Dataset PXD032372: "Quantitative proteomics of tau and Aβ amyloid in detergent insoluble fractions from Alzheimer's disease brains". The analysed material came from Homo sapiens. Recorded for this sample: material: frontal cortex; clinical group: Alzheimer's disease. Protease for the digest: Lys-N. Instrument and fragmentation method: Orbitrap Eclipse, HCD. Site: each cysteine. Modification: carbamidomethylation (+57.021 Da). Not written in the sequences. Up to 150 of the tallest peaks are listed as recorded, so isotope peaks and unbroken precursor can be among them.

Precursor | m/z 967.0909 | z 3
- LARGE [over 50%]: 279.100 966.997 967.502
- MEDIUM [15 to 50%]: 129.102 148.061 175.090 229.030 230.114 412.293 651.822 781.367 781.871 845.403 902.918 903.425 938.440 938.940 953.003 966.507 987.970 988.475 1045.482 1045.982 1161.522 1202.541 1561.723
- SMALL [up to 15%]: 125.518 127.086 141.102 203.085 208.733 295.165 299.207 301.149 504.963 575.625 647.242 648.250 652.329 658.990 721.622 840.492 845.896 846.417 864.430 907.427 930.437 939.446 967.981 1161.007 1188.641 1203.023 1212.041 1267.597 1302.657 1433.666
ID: KAVIKNADMSEDMQQDAVDCATQAME
Confidence: 99%
Alternatives: none close
Molecular formula: C115H191N33O46S4
Calculated mass: 2898.2504 Da
Matched intensity: 56%
Bond coverage: 14 of 25
Identified fragments: 141.102 is b3-H2O^2; 148.061 is y1; 175.090 is int(AM-CO); 203.085 is int(AM); 230.114 is int(TQ); 279.100 is y2; 299.207 is b3; 301.149 is int(ATQ); 412.293 is b4; 651.822 is b12^2; 652.329 is b12^2+i; 781.367 is b14^2; 781.871 is b14^2+i; 840.492 is b8; 845.403 is b15^2; 902.918 is b16^2; 903.425 is b16^2+i; 938.440 is b17^2; 938.940 is b17^2+i; 939.446 is b17^2+2i; 987.970 is b18^2; 988.475 is b18^2+i; 1045.482 is b19^2; 1045.982 is b19^2+i; 1161.007 is b21^2; 1202.541 is b22-H2O^2; 1203.023 is b22-NH3^2; 1302.657 is b12; 1433.666 is b13; 1561.723 is b14